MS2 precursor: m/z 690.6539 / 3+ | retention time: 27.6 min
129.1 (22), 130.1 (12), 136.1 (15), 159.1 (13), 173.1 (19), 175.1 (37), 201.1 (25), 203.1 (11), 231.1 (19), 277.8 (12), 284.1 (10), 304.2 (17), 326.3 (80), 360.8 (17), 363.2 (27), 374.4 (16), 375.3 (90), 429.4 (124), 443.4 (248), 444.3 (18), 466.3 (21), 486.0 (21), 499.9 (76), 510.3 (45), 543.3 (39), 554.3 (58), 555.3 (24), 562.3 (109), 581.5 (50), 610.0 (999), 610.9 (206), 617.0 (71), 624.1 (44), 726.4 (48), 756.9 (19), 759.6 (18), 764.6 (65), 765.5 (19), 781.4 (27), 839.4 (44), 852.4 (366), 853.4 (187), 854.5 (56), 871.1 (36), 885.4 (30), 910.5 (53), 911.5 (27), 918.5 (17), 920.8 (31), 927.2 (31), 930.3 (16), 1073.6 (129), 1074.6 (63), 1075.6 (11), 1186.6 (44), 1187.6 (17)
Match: AEADRPPDPWADRTEMGR [good]
Modified residues: none | Chemical formula: C86H132N28O30S | Monoisotopic mass: 2068.9385 Da | Error: +0.7 ppm | Explained intensity: 51% | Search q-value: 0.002 | Observed mass: 2068.940 Da
Peak assignments:
- y_1, 175.1
- y_3, 363.2
- y_6 2+, 375.3
- y_10 2+, 610.0
- y_13 2+, 764.6
- y_14 3+, 562.3
- y_16 3+, 624.1
- b_2, 201.1
- b_5, 543.3
- b_8, 852.4
- b_9-H2O 2+, 466.3
- b_8 13C, 853.4

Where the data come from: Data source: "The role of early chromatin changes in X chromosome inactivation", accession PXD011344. The sample under study is from Mus musculus. The study examines the order of chromatin and transcription changes during X chromosome loss of activity, induced by doxycycline-driven Xist expression in female mouse embryonic stem cells. To find HDAC3 interaction partners, anti-FLAG immunoprecipitations from endogenously 3xFLAG-tagged HDAC3 cells were compared with untagged parental cells by label-free mass spectrometry, in five replicates each. The sample: strain: TX1072 female embryonic stem cell line or derived clone; material: embryonic stem cell nuclear extract; extract: anti-FLAG immunoprecipitation, on-bead digest. Protease used: trypsin. Instrument: Orbitrap Fusion; fragmentation: HCD. Low-resolution MS/MS; allow 0.5 m/z on fragment masses.